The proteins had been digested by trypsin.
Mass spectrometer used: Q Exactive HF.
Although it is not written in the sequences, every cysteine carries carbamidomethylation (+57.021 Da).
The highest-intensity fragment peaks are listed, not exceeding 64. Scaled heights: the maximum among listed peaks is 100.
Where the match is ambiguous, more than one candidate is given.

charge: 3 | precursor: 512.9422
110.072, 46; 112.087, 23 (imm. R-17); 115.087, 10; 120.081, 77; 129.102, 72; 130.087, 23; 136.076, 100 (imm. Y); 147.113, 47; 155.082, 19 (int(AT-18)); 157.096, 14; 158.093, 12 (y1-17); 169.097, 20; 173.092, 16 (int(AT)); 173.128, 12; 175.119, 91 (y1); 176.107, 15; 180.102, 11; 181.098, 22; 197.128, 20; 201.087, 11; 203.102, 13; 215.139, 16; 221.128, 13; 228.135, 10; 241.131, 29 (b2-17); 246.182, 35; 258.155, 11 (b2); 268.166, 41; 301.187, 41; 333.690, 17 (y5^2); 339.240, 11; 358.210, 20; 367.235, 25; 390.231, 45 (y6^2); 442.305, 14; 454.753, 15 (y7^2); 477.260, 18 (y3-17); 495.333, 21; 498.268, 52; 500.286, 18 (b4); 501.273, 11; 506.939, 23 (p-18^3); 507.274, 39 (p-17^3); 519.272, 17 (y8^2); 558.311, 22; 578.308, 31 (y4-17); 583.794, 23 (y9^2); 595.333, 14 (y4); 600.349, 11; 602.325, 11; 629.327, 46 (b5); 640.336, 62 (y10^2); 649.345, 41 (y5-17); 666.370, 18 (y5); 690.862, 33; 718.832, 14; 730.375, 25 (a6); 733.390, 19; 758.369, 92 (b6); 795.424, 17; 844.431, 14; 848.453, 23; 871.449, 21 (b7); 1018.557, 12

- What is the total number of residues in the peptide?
  The peptide has 12 residues.

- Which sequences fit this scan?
  #1 TRLEQ[Deamidated]EIATYRR (near certain)

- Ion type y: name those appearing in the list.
  y1, y4, y5, y6, y7, y8, y9 and y10.

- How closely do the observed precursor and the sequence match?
  Calc. m/z 512.9425, error -0.5 ppm.

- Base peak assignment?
  The signal at m/z 136.076 corresponds to imm. Y, namely the immonium ion of tyrosine.